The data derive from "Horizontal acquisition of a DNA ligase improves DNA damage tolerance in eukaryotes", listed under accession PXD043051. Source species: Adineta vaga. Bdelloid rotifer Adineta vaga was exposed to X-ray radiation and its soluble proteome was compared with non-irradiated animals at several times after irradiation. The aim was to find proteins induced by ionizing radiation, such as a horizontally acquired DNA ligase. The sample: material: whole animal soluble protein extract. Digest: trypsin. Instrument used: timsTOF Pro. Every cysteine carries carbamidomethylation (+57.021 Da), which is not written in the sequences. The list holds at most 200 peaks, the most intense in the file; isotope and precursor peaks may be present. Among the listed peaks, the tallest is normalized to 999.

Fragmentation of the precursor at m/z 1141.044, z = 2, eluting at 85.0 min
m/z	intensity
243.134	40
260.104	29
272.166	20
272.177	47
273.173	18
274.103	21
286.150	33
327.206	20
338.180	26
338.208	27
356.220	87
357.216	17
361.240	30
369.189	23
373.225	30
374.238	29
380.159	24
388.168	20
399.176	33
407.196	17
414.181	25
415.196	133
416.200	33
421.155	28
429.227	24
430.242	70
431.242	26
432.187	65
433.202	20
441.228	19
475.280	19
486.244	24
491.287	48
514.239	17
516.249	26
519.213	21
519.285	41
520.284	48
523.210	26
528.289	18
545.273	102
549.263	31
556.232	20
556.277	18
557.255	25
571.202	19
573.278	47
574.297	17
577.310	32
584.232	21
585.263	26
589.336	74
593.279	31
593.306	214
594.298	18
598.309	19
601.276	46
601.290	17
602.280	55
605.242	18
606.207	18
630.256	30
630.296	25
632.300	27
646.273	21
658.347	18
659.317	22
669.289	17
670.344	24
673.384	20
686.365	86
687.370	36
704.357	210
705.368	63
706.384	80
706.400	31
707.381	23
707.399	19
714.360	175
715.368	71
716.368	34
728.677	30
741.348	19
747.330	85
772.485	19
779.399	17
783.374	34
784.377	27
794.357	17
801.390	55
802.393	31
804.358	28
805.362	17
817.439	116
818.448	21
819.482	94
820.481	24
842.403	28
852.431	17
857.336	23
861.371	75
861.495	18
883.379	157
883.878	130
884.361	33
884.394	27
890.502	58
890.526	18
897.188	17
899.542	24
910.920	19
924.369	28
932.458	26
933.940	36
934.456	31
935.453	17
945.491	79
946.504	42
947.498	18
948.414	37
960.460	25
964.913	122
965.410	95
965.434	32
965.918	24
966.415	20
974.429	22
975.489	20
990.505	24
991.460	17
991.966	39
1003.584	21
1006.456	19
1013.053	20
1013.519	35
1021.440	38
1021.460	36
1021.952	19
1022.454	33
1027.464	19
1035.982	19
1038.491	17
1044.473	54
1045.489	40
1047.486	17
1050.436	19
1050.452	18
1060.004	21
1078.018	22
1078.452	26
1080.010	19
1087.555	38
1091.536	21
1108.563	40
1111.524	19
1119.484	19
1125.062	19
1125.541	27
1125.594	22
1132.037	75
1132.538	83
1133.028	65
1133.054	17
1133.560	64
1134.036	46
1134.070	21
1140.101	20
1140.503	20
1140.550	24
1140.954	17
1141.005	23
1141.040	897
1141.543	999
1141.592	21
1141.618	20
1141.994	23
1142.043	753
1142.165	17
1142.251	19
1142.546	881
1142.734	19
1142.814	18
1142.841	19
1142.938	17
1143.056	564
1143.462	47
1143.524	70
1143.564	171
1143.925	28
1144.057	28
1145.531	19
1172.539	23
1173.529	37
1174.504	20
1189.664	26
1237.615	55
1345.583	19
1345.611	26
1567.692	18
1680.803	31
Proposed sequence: WIDWLSNEEYQIDNNTLK
Confidence in the match: 50%
Lower-ranked matches: WIDWLSNEEYQIDNNTIK [50%]
Matched peaks for the leading candidate:
ion	m/z
parent^2+ M+1	1141.543
parent^2+	1141.040
y6	704.357
b5	714.360
b3	415.196
y7	817.439
a5	686.365
parent-H2O^2+ M+1	1132.538
y8	945.491
parent-H2O^2+	1132.037
y5	589.336
b5 M+1	715.368
y10	1237.615
b6	801.390
b8	1044.473
a2	272.177
a4	573.278
b4	601.276
y9	1108.563
y16^2+ M+1	991.966
b9	1173.529
a5 M+1	687.370
y15^2+	933.940
b6-H2O	783.374
b5 M+2	716.368
b3 M+1	416.200
b6 M+1	802.393
y14	1680.803
y3	361.240
b6-H2O M+1	784.377
y7 M+1	818.448
y9-NH3	1091.536
y4	475.280
a9	1145.531
y16^2+	991.460